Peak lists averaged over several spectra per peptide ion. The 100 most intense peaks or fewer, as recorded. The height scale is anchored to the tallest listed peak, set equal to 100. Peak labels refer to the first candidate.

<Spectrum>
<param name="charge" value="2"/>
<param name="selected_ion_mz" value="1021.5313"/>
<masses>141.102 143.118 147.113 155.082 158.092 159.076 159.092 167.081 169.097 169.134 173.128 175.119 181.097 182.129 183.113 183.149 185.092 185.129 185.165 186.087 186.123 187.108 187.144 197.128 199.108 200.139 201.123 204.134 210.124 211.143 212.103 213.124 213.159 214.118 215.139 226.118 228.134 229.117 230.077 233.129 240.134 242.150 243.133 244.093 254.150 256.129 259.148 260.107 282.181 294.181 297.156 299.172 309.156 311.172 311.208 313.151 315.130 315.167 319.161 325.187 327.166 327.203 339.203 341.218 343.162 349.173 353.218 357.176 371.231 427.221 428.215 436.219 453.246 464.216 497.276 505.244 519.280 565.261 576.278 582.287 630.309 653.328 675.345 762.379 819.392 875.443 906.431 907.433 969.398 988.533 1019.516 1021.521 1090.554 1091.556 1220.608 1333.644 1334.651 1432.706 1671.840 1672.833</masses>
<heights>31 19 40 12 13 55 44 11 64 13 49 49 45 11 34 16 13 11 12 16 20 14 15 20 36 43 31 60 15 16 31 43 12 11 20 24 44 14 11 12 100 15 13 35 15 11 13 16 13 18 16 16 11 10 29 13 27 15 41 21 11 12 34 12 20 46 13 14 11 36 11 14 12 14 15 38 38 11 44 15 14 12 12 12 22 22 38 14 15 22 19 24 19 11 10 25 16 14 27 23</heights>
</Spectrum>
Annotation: y1 = 147.113 | b2 = 159.076 | imm. W = 159.092 | y2-18 = 186.123 | y2-17 = 187.108 | y2 = 204.134 | b3-18 = 240.134 | internal-AAV = 242.150 | internal-LPA = 282.181 | internal-NEA = 315.130 | internal-GSVA = 315.167 | y3 = 319.161 | internal-PAAV = 339.203 | internal-VNE = 343.162 | b4-18 = 353.218 | b4 = 371.231 | internal-NEAL = 428.215 | internal-PAAVN = 453.246 | y4 = 505.244 | y5 = 576.278 | internal-PAAVNE = 582.287 | y6 = 675.345 | y7 = 762.379 | y8 = 819.392 | y9 = 906.431 | y9 M+1 = 907.433 | y10 = 1019.516 | p^2+ = 1021.521 | y11 = 1090.554 | y11 M+1 = 1091.556 | y13 = 1333.644 | y13 M+1 = 1334.651 | y14 = 1432.706 | y17 = 1671.840 | y17 M+1 = 1672.833
Assignment: TGVLPAAVNEALSGSVAWDGK (very strong, 99%)
Modifications: none
Elemental formula: C90H144N24O30
Calculated mass: 2041.0480 Da
Backbone bonds with an ion: 15 of 20

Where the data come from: Origin (species): Escherichia coli. Tandem mass spectra were obtained by HCD.